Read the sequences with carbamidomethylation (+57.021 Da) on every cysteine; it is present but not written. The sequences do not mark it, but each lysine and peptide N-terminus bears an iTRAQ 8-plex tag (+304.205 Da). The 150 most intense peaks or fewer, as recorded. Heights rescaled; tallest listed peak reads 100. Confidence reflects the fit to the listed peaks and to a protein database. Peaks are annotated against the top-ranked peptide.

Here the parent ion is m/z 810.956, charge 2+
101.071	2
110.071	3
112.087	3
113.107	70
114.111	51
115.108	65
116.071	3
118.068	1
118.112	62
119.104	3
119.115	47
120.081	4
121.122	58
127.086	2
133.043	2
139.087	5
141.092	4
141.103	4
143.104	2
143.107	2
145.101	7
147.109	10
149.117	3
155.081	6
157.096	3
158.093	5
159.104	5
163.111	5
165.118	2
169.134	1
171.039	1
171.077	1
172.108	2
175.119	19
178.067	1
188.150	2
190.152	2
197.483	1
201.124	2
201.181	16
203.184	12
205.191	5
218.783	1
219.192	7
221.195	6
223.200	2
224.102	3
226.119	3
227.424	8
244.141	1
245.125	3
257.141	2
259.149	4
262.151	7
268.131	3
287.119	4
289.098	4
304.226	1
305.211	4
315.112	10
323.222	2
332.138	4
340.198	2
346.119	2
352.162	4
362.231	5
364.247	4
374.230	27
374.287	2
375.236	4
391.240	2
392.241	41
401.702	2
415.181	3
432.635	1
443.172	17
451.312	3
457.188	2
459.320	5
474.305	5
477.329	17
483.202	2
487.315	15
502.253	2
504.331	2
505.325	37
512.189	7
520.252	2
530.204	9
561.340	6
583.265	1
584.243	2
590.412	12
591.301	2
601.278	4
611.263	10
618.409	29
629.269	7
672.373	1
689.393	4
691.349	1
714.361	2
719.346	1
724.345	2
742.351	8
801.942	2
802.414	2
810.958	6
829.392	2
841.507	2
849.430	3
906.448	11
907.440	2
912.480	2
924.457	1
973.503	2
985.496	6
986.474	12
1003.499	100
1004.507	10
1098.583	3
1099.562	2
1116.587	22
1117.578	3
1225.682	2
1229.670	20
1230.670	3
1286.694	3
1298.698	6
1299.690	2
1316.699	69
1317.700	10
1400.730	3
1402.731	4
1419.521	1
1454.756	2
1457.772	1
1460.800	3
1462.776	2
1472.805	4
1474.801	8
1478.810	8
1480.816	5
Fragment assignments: y9 at 1003.499, reporter ion at 113.107, reporter ion at 115.108, reporter ion at 118.112, reporter ion at 121.122, reporter ion at 114.111, reporter ion at 119.115, b1 at 392.241, b2 at 505.325, b3 at 618.409, y10 at 1116.587, y11 at 1229.670, y1 at 175.119, a2 at 477.329, internal PGCQ at 443.172, b2-H2O at 487.315, y9-NH3 at 986.474, a3 at 590.412, y8 at 906.448, internal PGC at 315.112, y9 isotope at 1004.507, internal PGCQS at 530.204, y2 at 262.151, internal PGCQSV at 629.269, internal PG at 155.081, y5 at 561.340, y9-H2O at 985.496, p^2 at 810.958, y1-NH3 at 158.093, y4 at 474.305, a1 at 364.247, whole tag at 305.211, y6 at 689.393, internal CQ at 289.098, y11 isotope at 1230.670, y7 at 849.430, R-NH3 immonium at 112.087, y2-NH3 at 245.125, reporter ion at 119.104, y10-H2O at 1098.583, y10-NH3 at 1099.562, Q immonium at 101.071, y9^2 at 502.253, internal PG-CO at 127.086, p-H2O^2 at 801.942, internal GCQ at 346.119, internal IS at 201.124, C(cam) immonium at 133.043, y2-H2O at 244.141, y6-NH3 at 672.373
Match: SLLPGCQSVISR
Match confidence: very strong
Modified residues: only the fixed ones
Elemental formula: C62[13C]7H121N20[15N]O21S
Monoisotopic mass: 1619.8972 Da
Intensity explained: 67%
Cleavages seen: 10 of 11
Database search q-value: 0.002
Observed mass: 1619.897 Da

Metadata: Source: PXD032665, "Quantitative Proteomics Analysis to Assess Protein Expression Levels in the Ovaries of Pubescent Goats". Source organism: Capra hircus. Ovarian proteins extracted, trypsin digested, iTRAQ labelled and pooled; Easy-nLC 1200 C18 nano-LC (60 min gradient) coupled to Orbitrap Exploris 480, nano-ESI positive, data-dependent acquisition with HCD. Sample details: strain: Anhui white goat; material: ovary; itraq mix: prepubertal and pubertal ovaries. The peptides come from proteins digested with trypsin.